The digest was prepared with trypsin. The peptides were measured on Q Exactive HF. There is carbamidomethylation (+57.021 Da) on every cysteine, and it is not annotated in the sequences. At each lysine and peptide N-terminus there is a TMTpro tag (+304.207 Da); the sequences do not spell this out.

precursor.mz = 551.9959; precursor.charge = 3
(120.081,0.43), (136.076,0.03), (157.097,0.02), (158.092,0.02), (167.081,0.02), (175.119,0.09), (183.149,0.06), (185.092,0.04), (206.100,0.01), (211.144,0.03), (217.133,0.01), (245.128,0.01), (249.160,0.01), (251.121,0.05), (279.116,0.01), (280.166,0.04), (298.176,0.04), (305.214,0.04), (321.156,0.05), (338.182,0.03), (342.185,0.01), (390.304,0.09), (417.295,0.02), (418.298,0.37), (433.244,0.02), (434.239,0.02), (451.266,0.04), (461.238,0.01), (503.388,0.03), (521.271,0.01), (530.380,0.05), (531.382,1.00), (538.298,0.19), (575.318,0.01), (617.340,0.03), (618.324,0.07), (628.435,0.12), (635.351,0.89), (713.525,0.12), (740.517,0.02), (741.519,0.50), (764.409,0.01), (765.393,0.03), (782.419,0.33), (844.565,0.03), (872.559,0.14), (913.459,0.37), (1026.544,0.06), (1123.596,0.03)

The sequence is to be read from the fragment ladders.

The precursor m/z of 551.9959 at charge 3+ translates to a neutral mass of 1652.966 Da.

y ladder from the C-terminus, baseline water + proton = 19.018:
y1 175.119: +156.101 = R
y2 338.182: +163.063 = Y
y3 451.266: +113.084 = L/I
y4 538.298: +87.032 = S
y5 635.351: +97.053 = P
y6 782.419: +147.068 = F
y7 913.459: +131.040 = M
y8 1026.544: +113.085 = L/I
y9 1123.596: +97.052 = P
Gap from the last y ion to MH+: 530.38 = a gap consistent with L/I + L/I, after taking off the terminal +304.21

The b ions, taken from the N-terminus, build up from a proton (1.007):
b1 418.298: +417.291 = L/I with the terminal +304.21
b2 531.382: +113.084 = L/I
b3 628.435: +97.053 = P
b4 741.519: +113.084 = L/I
b5 872.559: +131.040 = M

Peptide match ILPIMFPSLYR; calc. mass 1652.965 Da. These steps cannot tell L from I.

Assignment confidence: 0.99
Matched peaks: 175.12 y1, 338.18 y2, 451.27 y3, 538.30 y4, 635.35 y5, 782.42 y6, 913.46 y7, 1026.54 y8, 1123.60 y9, 418.30 b1, 531.38 b2, 628.44 b3, 741.52 b4, 872.56 b5, 158.09 y1-NH3, 321.16 y2-NH3, 434.24 y3-NH3, 521.27 y4-NH3, 617.34 y5-H2O, 618.32 y5-NH3, 764.41 y6-H2O, 765.39 y6-NH3, 390.30 a1, 503.39 a2, 713.53 a4, 844.57 a5, 157.10 int(PS-CO), 167.08 int(PS-H2O), 183.15 int(LP-CO), 185.09 int(PS), 211.14 int(LP), 217.13 int(FP-CO), 245.13 int(FP), 251.12 int(MF-CO), 279.12 int(MF), 280.17 int(PSL-H2O), 298.18 int(PSL), 342.19 int(PIM), 461.24 int(PSLY), 120.08 immonium F, 136.08 immonium Y, 305.21 tag ion